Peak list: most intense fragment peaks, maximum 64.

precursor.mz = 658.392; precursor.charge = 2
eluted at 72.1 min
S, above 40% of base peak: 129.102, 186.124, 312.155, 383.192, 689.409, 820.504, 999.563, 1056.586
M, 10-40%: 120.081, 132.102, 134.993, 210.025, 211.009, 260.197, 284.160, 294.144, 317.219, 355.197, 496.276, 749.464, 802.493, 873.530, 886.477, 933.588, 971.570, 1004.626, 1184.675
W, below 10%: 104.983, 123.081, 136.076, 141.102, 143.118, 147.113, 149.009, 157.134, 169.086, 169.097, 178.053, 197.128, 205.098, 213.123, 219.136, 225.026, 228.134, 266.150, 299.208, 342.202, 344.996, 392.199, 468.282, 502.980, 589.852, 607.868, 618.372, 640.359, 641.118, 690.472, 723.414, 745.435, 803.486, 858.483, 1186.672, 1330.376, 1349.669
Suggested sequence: [-17.0265]-QSIAIARYLGKL
Posterior probability: 0.99
Chemical formula: C61H102N16O16
Backbone bonds with an ion: 9 of 11
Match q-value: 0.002
Precursor neutral mass: 1314.769 Da
Order taken from the database: Q1-I3
Identified fragments: y1 (132.102) | imm Y (136.076) | GK internal (186.124) | y2 (260.197) | a3 (284.160) | b3-H2O (294.144) | y3-H2O (299.208) | b3 (312.155) | y3 (317.219) | a4 (355.197) | b4 (383.192) | a5 (468.282) | b5 (496.276) | b7 (723.414) | y6 (749.464) | y7 (820.504) | a8 (858.483) | b8 (886.477) | y8 (933.588) | a9 (971.570) | b9 (999.563) | y9 (1004.626) | b10 (1056.586) | b11 (1184.675)

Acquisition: The biological source of the sample is Tenebrio molitor. Digestion: none; peptides measured without protease treatment. The experiment used Q Exactive as its mass spectrometer.